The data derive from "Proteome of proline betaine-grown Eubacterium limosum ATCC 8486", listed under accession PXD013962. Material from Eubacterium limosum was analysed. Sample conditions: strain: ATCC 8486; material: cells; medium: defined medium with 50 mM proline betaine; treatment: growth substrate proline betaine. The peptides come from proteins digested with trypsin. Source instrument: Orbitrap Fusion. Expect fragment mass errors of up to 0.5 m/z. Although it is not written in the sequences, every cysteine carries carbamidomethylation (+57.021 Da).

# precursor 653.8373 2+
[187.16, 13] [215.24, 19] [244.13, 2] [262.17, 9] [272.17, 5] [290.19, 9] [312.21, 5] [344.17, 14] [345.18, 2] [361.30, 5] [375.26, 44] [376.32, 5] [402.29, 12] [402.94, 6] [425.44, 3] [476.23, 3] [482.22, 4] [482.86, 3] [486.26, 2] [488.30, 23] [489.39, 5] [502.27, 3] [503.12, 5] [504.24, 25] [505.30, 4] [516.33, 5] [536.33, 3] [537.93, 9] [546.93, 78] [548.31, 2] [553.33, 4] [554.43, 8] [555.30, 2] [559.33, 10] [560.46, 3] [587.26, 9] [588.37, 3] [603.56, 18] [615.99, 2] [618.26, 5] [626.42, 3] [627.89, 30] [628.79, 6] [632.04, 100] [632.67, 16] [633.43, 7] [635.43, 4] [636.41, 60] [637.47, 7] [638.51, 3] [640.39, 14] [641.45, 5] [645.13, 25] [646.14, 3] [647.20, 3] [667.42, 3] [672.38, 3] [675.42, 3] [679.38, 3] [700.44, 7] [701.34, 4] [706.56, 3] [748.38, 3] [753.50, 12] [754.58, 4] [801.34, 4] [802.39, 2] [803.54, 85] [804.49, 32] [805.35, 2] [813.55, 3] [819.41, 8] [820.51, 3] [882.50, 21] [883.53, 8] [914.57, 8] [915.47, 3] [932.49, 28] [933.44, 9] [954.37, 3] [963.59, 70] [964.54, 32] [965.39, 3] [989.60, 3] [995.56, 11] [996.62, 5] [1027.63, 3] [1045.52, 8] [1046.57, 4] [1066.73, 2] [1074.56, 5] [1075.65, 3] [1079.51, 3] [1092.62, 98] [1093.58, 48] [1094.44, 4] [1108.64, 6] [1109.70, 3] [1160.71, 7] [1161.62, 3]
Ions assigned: 262.17 -> y2 +DK | 375.26 -> y3 +I | 488.30 -> y4 +I | 559.33 -> y5 +A | 803.54 -> y7 +PF | 402.29 -> y7^2 | 963.59 -> y8 +C | 1092.62 -> y9 +E | 546.93 -> y9^2 | 603.56 -> y10^2 +L | 215.24 -> b2 +TL | 344.17 -> b3 +E | 504.24 -> b4 +C | 748.38 -> b6 +PF | 819.41 -> b7 +A | 932.49 -> b8 +I | 1045.52 -> b9 +I | 1160.71 -> b10 +D | 244.13 -> y2-H2O | 1074.56 -> y9-H2O | 537.93 -> y9-H2O^2 | 486.26 -> b4-H2O | 801.34 -> b7-H2O | 914.57 -> b8-H2O | 1027.63 -> b9-H2O | 187.16 -> a2 | 476.23 -> a4 | 645.13 -> prec-H2O^2 | 376.32 -> y3+i | 489.39 -> y4+i | 505.30 -> b4+i | 560.46 -> y5+i | 802.39 -> b7-H2O+i | 804.49 -> y7+i | 820.51 -> b7+i | 915.47 -> b8-H2O+i | 933.44 -> b8+i | 964.54 -> y8+i | 1046.57 -> b9+i | 1075.65 -> y9-H2O+i | 1093.58 -> y9+i | 1161.62 -> b10+i
What it could be:
1. TLECPFAIIDK, 99%
Elemental formula: C59H95N13O18S
Monoisotopic mass: 1305.6639 Da
Mass error: -2.9 ppm
Matched intensity: 62%
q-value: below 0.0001
Measured neutral mass: 1305.660 Da
Order not shown by the fragments: P5-F6